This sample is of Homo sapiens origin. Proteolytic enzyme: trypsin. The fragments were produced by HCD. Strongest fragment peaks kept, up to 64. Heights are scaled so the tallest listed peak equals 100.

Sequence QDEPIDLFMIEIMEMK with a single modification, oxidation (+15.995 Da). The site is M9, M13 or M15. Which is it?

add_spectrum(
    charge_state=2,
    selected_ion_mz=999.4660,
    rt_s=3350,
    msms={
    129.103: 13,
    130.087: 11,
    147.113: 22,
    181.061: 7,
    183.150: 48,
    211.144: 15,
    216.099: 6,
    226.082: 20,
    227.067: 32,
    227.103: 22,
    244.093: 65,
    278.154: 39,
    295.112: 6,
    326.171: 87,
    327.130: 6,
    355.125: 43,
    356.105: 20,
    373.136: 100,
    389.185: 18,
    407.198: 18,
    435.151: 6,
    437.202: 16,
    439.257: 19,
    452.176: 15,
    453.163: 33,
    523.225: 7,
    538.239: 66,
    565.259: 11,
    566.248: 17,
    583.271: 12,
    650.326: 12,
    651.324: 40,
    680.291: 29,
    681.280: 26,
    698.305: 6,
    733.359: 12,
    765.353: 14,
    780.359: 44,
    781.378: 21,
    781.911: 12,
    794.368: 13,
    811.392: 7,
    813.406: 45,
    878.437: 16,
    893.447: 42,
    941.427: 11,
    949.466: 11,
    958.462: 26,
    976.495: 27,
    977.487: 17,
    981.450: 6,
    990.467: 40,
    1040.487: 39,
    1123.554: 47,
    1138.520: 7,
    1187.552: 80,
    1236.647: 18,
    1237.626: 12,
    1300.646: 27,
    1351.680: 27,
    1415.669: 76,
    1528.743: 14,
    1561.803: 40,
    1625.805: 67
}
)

It sits on M9: QDEPIDLFM[Oxidation]IEIMEMK. The modification must be on M9, not on M13, to fit y_4 at 538.239, y_6 at 780.359 and y_7 at 893.447. A fit to y_4 at 538.239, y_6 at 780.359 and y_7 at 893.447 is obtained with M9 and not with M15.

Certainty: near certain
Marked peaks:
y_1-H2O: 129.103
y_1-NH3: 130.087
y_1: 147.113
internal-PI-CO: 183.150
internal-PI: 211.144
a_2: 216.099
b_2-H2O: 226.082
b_2-NH3: 227.067
internal-EP: 227.103
b_2: 244.093
y_2: 278.154
internal-FM[Oxidation]: 295.112
internal-PID: 326.171
b_3-H2O: 355.125
b_3-NH3: 356.105
b_3: 373.136
y_3-H2O: 389.185
y_3: 407.198
internal-PIDL: 439.257
b_4-H2O: 452.176
b_4-NH3: 453.163
internal-DLFM[Oxidation]: 523.225
y_4: 538.239
b_5-H2O: 565.259
b_5-NH3: 566.248
b_5: 583.271
y_5: 651.324
b_6-H2O: 680.291
b_6-NH3: 681.280
b_6: 698.305
internal-PIDLFM[Oxidation]: 733.359
y_6: 780.359
b_7-NH3: 794.368
b_7: 811.392
y_13++: 813.406
y_7: 893.447
b_8-NH3: 941.427
b_8: 958.462
prec-H2O++: 990.467
y_8: 1040.487
y_9-CH4SO: 1123.554
y_9: 1187.552
y_10-CH4SO: 1236.647
y_10: 1300.646
y_11: 1415.669
y_12: 1528.743
y_13-CH4SO: 1561.803
y_13: 1625.805